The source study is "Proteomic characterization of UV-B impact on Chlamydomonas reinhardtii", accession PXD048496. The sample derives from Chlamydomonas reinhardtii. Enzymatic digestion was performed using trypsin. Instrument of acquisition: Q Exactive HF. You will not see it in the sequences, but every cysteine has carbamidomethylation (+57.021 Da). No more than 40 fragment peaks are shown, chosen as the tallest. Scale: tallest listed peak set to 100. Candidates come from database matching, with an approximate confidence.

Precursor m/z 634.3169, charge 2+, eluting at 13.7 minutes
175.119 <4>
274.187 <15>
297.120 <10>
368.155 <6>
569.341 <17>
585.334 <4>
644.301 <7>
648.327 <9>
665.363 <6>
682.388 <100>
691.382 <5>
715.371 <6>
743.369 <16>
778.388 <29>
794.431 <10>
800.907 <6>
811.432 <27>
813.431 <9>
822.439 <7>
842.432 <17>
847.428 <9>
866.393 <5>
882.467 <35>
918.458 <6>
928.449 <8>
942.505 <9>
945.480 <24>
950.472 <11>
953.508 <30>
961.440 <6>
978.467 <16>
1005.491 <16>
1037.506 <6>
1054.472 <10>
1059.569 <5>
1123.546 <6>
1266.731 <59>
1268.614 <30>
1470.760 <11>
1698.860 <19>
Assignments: 175.119: y1, 274.187: y2, 585.334: y5, 682.388: y6, 811.432: y7, 882.467: y8, 953.508: y9, 665.363: y6-17, 297.120: b3-18, 368.155: b4-18
Possible sequences:
* EGQAAEPPVDVR (99%)
PTMs: none | Monoisotopic mass: 1266.6204 Da | Bonds covered: 7 of 11 | Source protein: Uncharacterized protein (CHLRE_02g111800v5, A0A2K3E312) | Taxon: Chlamydomonas reinhardtii | Observed mass: 1266.619 Da